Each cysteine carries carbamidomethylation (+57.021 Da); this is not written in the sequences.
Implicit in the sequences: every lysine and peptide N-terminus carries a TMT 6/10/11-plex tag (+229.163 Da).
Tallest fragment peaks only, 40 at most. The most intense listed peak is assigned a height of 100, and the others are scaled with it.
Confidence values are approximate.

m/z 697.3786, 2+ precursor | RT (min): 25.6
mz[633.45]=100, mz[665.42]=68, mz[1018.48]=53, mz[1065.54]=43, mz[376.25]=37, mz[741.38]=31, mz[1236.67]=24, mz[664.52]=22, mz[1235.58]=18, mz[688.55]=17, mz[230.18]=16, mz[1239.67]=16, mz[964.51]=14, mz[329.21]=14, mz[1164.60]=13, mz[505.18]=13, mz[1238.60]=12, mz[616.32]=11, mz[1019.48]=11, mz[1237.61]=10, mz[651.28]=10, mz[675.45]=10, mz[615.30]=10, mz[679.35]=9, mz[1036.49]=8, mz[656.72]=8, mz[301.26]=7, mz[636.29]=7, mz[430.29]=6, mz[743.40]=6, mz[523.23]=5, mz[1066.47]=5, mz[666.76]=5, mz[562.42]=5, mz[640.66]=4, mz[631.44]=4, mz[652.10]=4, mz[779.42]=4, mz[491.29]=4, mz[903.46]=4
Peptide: VTGQQCDK (confidence 0.99)
Calculated monoisotopic mass: 1392.7437 Da
Precursor mass error: -0.8 ppm
Matched intensity: 37%
Cleavages seen: 6 of 7
Measured neutral mass: 1392.743 Da
Assigned peaks:
mz[633.45]=100 = ?, mz[665.42]=68 = ?, mz[1018.48]=53 = b_7, mz[1065.54]=43 = y_7, mz[376.25]=37 = y_1, mz[741.38]=31 = ?, mz[1236.67]=24 = ?, mz[664.52]=22 = ?, mz[1235.58]=18 = ?, mz[688.55]=17 = p-18^2+, mz[230.18]=16 = ?, mz[1239.67]=16 = ?, mz[964.51]=14 = y_6, mz[329.21]=14 = b_1, mz[1164.60]=13 = ?, mz[505.18]=13 = ?, mz[1238.60]=12 = ?, mz[616.32]=11 = ?, mz[1019.48]=11 = b_7 13C, mz[1237.61]=10 = ?, mz[651.28]=10 = y_3, mz[675.45]=10 = ?, mz[615.30]=10 = b_4, mz[679.35]=9 = ?, mz[1036.49]=8 = ?, mz[656.72]=8 = ?, mz[301.26]=7 = a_1, mz[636.29]=7 = ?, mz[430.29]=6 = b_2, mz[743.40]=6 = b_5, mz[523.23]=5 = ?, mz[1066.47]=5 = y_7 13C, mz[666.76]=5 = ?, mz[562.42]=5 = ?, mz[640.66]=4 = ?, mz[631.44]=4 = ?, mz[652.10]=4 = y_3 13C, mz[779.42]=4 = y_4, mz[491.29]=4 = y_2, mz[903.46]=4 = b_6

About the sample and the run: Species: Mus musculus. The digesting enzyme was trypsin. The instrument in this experiment was Orbitrap Fusion Lumos; ions were fragmented by CID. Fragment m/z values are accurate only to about 0.5.